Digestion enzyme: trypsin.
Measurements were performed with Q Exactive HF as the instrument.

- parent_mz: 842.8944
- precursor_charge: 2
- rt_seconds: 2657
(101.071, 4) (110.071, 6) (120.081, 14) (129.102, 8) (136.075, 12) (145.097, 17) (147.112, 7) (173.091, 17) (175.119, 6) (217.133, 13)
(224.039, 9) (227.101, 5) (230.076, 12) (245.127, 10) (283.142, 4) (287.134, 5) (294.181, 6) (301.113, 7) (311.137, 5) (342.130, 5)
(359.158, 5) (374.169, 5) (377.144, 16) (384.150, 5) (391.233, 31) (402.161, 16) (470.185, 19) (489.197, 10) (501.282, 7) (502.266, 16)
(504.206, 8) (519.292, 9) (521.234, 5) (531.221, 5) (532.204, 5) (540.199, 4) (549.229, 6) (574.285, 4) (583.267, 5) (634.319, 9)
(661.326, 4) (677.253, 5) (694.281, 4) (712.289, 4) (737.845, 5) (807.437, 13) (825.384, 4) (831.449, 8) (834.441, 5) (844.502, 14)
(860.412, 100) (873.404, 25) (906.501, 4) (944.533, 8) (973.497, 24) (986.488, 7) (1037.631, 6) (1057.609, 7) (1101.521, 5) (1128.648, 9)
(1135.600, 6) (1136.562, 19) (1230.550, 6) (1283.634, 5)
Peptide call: TANDFYIPEDQPFK, probability 99%
Modifications: none
Precursor error: -2.3 ppm
Cleavages seen: 11 of 13
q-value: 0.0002
Neutral mass: 1683.774 Da
Order not shown by the fragments: T1-A2, P8-E9
Ion assignments: 101.071 [immonium Q]; 120.081 [immonium F]; 129.102 [y1-H2O]; 136.075 [immonium Y]; 145.097 [a2]; 147.112 [y1]; 173.091 [b2]; 217.133 [int. PF-CO]; 227.101 [int. PE]; 230.076 [int. ND]; 245.127 [int. PF]; 283.142 [int. FY-CO]; 287.134 [b3]; 294.181 [y2]; 301.113 [int. AND]; 311.137 [int. FY]; 342.130 [int. PED]; 374.169 [a4]; 377.144 [int. NDF]; 384.150 [b4-H2O]; 391.233 [y3]; 402.161 [b4]; 470.185 [int. PEDQ]; 501.282 [y4-H2O]; 502.266 [y4-NH3]; 519.292 [y4]; 521.234 [a5]; 531.221 [b5-H2O]; 532.204 [b5-NH3]; 549.229 [b5]; 634.319 [y5]; 694.281 [b6-H2O]; 712.289 [b6]; 825.384 [b7]; 860.412 [y7]; 973.497 [y8]; 1136.562 [y9]; 1283.634 [y10]